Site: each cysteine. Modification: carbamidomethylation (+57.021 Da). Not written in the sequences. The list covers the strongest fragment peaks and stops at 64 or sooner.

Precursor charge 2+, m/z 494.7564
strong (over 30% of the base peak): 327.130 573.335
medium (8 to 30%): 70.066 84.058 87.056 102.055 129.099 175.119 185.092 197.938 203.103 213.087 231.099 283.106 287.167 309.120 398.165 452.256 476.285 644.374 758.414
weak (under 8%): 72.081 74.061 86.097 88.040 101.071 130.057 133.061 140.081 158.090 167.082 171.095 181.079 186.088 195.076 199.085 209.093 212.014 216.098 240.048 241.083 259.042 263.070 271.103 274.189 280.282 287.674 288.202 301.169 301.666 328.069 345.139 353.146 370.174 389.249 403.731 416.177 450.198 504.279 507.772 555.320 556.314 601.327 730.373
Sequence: ETNAPSTIR
Assignment confidence: high
Lower-ranked matches: none
Modifications: none
Molecular formula: C40H69N13O16
Calculated mass: 987.4985 Da
Precursor mass error: -0.3 ppm
Share of listed intensity explained: 66%
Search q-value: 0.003
Source protein: Keratin, type I cytoskeletal 20 (Krt20, Q9D312)
Protein positions: 114-122
Species: Mus musculus
Measured neutral mass: 987.498 Da
Stretches of unproven order: E1-T2
Labelled peaks:
Imm-P 70.066
Imm-T 74.061
Imm-L/I 86.097
Imm-N 87.056
a_1+ 102.055
y_1-NH3+ 158.090
internal PS-H2O 167.082
y_1+ 175.119
internal PS 185.092
internal NA 186.088
a_2+ 203.103
b_2-H2O+ 213.087
internal TN 216.098
b_2+ 231.099
y_5++ 287.167
y_2+ 288.202
b_3-H2O+ 327.130
b_3+ 345.139
internal NAPS 370.174
y_3+ 389.249
b_4-H2O+ 398.165
b_4+ 416.177
y_4+ 476.285
y_5-H2O+ 555.320
y_5-NH3+ 556.314
y_5+ 573.335
y_6+ 644.374
y_7+ 758.414

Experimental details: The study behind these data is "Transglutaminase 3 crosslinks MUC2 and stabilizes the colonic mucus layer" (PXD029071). Species: Mus musculus. Conditions of this sample: strain: C57BL/6N; material: colonic mucus, MUC2 gel band; genotype: wild type. Peptides were produced with trypsin as the protease. MS used: Q Exactive HF.